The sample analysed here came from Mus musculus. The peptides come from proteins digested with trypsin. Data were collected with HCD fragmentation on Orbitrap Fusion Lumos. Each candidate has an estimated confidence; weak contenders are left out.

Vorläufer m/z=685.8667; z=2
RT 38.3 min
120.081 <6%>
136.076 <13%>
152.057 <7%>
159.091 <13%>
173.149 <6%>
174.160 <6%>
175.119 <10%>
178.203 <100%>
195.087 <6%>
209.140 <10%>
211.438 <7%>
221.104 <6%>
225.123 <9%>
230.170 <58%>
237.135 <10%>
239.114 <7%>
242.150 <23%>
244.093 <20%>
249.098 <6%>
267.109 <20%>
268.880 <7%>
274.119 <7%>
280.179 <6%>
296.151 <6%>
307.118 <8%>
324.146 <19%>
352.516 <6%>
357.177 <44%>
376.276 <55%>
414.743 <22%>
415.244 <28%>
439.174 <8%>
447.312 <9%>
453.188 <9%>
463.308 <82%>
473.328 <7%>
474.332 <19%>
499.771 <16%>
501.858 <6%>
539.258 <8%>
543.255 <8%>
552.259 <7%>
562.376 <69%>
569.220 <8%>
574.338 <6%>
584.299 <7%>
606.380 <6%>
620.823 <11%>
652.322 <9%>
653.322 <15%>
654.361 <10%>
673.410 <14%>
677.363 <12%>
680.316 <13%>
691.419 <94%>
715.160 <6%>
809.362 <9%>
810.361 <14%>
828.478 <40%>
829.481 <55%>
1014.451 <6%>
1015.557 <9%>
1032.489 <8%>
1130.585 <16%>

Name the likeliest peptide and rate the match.
LQDWHEVSK(tmt)
Confidence: 0.99
Other contenders: none

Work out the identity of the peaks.
691.419	y4+
463.308	y2+
562.376	y3+
230.170	cleaved tag
376.276	y1+
357.177	b3+
828.478	y5+
242.150	b2+
414.743	y5++
244.093	int. QD
267.109	int. HE
324.146	int. WH
673.410	y4-H2O+
159.091	W immonium
680.316	b5+
809.362	b6+
652.322	a5+
225.123	b2-NH3+
453.188	int. WHE
439.174	int. DWH
543.255	b4+
239.114	int. HE-CO
552.259	int. WHEV
249.098	int. HE-H2O
296.151	int. WH-CO